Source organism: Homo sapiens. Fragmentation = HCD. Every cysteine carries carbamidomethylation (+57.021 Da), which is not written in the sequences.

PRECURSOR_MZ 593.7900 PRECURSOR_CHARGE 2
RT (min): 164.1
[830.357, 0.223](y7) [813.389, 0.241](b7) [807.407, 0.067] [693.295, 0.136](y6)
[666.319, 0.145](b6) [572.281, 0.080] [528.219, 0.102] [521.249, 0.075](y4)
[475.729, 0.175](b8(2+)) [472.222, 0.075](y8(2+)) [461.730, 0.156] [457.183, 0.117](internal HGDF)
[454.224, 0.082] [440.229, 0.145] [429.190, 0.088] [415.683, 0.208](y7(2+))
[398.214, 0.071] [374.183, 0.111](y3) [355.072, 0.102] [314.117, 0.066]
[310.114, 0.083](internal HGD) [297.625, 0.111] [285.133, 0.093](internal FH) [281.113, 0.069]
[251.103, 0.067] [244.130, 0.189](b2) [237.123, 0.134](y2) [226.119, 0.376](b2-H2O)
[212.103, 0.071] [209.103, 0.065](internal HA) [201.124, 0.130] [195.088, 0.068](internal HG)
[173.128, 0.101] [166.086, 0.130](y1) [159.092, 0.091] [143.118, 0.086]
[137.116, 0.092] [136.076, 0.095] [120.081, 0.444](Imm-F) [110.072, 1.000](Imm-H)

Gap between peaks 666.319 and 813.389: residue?
The difference is 147.070, which corresponds to phenylalanine (F), residue mass 147.068.

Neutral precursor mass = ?
Taking the proton mass 1.00728 off the m/z and then multiplying by 2 gives 1185.565 Da.

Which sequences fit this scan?
[Carbamyl]-SLLHGDFHAF
How sure: very strong

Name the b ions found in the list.
b2, b6, b7 and b8.

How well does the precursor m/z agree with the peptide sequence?
The error is +7.4 ppm relative to the theoretical m/z of 593.7856.

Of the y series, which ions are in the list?
y1, y2, y3, y4, y6, y7 and y8.